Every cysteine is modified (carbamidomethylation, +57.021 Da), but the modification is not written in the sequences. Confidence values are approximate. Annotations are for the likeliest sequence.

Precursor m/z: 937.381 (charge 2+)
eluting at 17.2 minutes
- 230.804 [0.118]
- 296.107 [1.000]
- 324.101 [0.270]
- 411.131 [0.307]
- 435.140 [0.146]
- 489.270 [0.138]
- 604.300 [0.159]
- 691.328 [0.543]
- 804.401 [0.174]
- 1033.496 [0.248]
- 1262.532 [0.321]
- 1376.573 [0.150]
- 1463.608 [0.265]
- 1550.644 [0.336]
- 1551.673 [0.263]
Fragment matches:
y4 489.270
y5 604.300
y6 691.328
y7 804.401
y9 1033.496
y11 1262.532
y12 1376.573
y13 1463.608
y14 1550.644
b2 324.101
b3 411.131
a2 296.107
Rank 1: CYSSNNDDNISDENVK
Assignment confidence: 0.99
Alternatives: n/a
Chemical formula: C73H112N22O34S
Explained intensity: 88%
Cleavages seen: 9 of 15
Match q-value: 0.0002
Neutral mass: 1872.747 Da

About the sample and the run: Sample conditions: organism: Plasmodium falciparum; strain: NF54; extract: streptavidin pull-down of biotinylated proteins; method: nanoLC-MS/MS Orbitrap Exploris 480 DDA positive mode. Digestion was done with trypsin. The experiment used HCD for fragmentation.